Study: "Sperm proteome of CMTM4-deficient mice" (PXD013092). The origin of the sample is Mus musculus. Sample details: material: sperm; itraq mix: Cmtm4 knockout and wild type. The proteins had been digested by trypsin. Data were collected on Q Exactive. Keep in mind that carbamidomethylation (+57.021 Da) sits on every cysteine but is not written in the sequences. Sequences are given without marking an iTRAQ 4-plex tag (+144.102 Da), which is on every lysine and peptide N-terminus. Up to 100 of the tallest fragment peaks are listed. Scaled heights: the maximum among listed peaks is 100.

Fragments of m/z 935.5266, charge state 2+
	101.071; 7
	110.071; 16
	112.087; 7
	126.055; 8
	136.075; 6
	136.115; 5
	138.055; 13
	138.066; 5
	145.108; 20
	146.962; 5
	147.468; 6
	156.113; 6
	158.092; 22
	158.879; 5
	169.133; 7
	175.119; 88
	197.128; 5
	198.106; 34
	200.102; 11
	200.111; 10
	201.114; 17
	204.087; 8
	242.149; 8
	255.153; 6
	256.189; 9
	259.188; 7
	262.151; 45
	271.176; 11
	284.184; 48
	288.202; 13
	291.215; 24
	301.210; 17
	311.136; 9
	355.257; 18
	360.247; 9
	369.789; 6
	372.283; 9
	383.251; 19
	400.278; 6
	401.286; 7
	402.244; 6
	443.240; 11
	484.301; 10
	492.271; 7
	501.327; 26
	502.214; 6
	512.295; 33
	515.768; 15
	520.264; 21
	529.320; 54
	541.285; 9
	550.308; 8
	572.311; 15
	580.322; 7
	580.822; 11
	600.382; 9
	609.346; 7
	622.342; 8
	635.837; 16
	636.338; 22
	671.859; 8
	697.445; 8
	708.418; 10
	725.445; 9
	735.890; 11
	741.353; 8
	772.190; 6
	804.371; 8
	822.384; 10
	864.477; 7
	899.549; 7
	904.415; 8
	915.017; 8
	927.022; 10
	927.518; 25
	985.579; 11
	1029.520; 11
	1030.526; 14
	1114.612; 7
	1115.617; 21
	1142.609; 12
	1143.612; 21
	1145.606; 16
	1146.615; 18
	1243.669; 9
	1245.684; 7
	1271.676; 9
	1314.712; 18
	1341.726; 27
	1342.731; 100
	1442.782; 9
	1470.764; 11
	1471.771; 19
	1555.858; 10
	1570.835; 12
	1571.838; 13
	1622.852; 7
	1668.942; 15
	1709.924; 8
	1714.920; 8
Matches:
* RVEPVCSGLQAQILR | secure, 99%
PTMs: only the fixed ones | Mass error: +0.5 ppm | Cleavages seen: 11 of 14 | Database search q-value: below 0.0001 | Protein match: MICOS complex subunit Mic25 (Chchd6, Q91VN4) | Protein positions: 230-244 | Taxon: Mus musculus | Measured neutral mass: 1869.039 Da
Marked peaks: immonium Q at 101.071, immonium R-NH3 at 112.087, intact tag at 145.108, y_1-NH3+ at 158.092, y_1+ at 175.119, y_2-NH3+ at 271.176, y_2+ at 288.202, b_1+ at 301.210, a_2+ at 372.283, b_2-NH3+ at 383.251, b_2+ at 400.278, y_3+ at 401.286, a_3+ at 501.327, b_3-NH3+ at 512.295, b_3+ at 529.320, y_5+ at 600.382, b_4-NH3+ at 609.346, b_10++ at 635.837, b_10++ isotope at 636.338, a_5+ at 697.445, b_5-NH3+ at 708.418, b_5+ at 725.445, y_13++ at 735.890, y_9+ at 985.579, b_8+ at 1029.520, b_8+ isotope at 1030.526, a_9+ at 1114.612, b_9+ at 1142.609, y_10+ at 1145.606, y_10+ isotope at 1146.615, y_13+ at 1470.764, y_13+ isotope at 1471.771